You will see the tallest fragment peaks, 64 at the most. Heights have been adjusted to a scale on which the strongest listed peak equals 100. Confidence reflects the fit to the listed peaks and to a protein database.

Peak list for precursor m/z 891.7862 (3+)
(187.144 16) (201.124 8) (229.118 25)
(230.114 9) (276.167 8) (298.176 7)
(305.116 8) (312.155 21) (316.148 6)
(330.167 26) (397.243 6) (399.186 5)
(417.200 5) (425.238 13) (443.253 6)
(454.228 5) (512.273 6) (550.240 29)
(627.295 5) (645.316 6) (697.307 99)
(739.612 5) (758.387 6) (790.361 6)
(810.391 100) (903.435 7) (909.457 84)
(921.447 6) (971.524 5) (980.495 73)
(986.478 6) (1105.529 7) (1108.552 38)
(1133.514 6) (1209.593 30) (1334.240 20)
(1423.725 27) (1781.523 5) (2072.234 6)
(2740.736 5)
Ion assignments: 810.391 [y6], 697.307 [y5], 909.457 [y7], 980.495 [y8], 1108.552 [y9], 1209.593 [y10], 550.240 [y4], 1423.725 [y12], 330.167 [b3], 229.118 [b2], 312.155 [b3-H2O], 425.238 [b4-H2O], 230.114 [int TQ], 201.124 [a2], 276.167 [y2], 903.435 [b8-H2O], 758.387 [b7], 645.316 [b6], 1133.514 [b10-H2O], 512.273 [b5-H2O], 316.148 [int LSD], 921.447 [b8], 443.253 [b4], 627.295 [b6-H2O], 417.200 [int DTLS]
Interpretation: LDTLSDLYETVTITQAVIFC[+57.0215]NTR
Conf.: 99%
Organism: Verticillium dahliae | Measured neutral mass: 2672.337 Da | Residues the ladder does not order: L1-D2, S5-D6, E9-V11, T12-I13, C20-N21, T22-R23

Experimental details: Species sampled: Verticillium dahliae JR2. Proteins were subjected to digestion with trypsin. MS instrument: Q Exactive HF. The software merged each recognised isotope cluster into one peak at charge 1.